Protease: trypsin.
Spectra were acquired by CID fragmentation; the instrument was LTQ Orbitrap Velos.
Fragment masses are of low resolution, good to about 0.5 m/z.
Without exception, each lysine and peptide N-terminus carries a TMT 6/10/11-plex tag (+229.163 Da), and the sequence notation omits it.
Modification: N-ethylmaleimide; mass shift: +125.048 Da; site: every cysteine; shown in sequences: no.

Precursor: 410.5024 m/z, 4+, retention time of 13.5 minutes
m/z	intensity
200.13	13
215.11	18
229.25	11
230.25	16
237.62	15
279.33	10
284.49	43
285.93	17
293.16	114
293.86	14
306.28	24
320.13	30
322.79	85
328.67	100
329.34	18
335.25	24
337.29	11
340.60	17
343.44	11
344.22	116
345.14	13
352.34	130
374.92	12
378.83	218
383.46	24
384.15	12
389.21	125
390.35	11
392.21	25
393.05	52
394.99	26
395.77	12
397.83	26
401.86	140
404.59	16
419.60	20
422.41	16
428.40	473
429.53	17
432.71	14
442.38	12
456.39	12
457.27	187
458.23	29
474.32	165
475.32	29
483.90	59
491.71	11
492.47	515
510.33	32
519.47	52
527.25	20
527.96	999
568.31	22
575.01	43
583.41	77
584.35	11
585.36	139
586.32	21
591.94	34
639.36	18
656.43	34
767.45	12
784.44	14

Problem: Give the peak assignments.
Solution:
293.16  b3(2+)
328.67  y6(3+) or b4(2+)
335.25  y3(2+)
344.22  b1
352.34  y7(3+)
378.83  y4(2+)
428.40  y5(2+)
457.27  b2
458.23  b2 13C
492.47  y6(2+)
527.96  y7(2+)
568.31  b3-NH3
585.36  b3
586.32  b3 13C
591.94  y8(2+)
656.43  b4

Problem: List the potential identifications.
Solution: NLQAQVSHRK - 99%

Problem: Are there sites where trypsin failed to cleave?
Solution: 1 in total, after R9.